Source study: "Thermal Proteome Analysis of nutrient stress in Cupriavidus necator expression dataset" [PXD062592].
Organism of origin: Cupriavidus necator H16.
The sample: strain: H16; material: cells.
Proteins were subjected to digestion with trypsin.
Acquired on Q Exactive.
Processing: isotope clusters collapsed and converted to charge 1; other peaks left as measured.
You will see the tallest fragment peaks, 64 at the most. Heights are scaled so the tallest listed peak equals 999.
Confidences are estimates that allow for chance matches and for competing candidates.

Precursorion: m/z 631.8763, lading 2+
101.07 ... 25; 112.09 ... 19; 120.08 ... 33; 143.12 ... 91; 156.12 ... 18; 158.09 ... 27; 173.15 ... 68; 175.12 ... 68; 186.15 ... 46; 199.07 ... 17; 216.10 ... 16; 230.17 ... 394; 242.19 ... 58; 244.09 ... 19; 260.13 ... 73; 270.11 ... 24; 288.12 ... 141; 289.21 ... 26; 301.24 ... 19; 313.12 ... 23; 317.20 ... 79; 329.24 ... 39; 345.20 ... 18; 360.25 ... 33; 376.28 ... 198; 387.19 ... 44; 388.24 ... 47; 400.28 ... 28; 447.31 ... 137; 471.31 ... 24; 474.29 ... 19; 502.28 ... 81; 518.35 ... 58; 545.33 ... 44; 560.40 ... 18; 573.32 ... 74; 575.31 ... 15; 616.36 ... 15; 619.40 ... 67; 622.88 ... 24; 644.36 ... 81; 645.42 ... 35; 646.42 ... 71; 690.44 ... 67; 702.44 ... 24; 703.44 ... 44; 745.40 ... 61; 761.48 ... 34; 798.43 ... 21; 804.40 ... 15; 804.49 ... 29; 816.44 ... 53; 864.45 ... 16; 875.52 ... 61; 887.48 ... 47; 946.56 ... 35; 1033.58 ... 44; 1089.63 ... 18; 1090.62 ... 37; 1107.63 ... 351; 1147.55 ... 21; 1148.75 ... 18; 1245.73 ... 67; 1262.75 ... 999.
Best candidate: (+229.16)-SANAAATAK(+229.16) - 0.70 / (+229.16)-SANAATAAK(+229.16) - 0.25
The order of two neighbouring residues is in doubt.
Measured neutral mass: 1261.738 Da
Ion assignments under the best match: parent (1262.75), tag ion (230.17), y1 (376.28), y2 (447.31), b3 (502.28), b5 (644.36), b1 (317.20), b4 (573.32), y4 (619.40), y5 (690.44), y7 (875.52), b7 (816.44), b2 (388.24), b8 (887.48), a4 (545.33), y8 (946.56), y6 (761.48), a2 (360.25), a1 (289.21), b7-H2O (798.43), a3 (474.29), a5 (616.36)